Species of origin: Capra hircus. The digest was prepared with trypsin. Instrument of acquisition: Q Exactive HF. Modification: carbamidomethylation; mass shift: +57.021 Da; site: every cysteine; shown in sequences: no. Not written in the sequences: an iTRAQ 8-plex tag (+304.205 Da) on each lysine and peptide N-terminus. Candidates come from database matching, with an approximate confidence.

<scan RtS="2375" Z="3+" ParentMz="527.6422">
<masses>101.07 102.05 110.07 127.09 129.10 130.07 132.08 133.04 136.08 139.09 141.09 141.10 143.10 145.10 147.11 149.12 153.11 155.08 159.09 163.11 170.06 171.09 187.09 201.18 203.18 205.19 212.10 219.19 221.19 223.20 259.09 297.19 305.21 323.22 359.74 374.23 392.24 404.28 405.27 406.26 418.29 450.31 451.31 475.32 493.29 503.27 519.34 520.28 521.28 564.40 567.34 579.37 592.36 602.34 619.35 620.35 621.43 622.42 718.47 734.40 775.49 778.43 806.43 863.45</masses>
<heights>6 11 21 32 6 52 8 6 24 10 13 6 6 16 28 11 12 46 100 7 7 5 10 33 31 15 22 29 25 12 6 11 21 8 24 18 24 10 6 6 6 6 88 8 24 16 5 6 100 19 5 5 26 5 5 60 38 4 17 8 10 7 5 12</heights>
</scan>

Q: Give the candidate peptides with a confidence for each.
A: SEVWGPGLK
Certainty: 0.99

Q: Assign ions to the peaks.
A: imm(E) at 102.05, internal GP-CO at 127.09, internal GP at 155.08, imm(W) at 159.09, internal GPG at 212.10, tag ion at 305.21, y4(2+) at 359.74, b1 at 392.24, y1 at 451.31, a2 at 493.29, b2-H2O at 503.27, b2 at 521.28, y2 at 564.40, a3 at 592.36, b3-H2O at 602.34, b3 at 620.35, y3 at 621.43, y4 at 718.47, y5 at 775.49, a4 at 778.43, b4 at 806.43, b5 at 863.45

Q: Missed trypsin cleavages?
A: Missed sites: 0.

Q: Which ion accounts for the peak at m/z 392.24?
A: Identity of m/z 392.24: b1 - the first residue (S), charge 1+.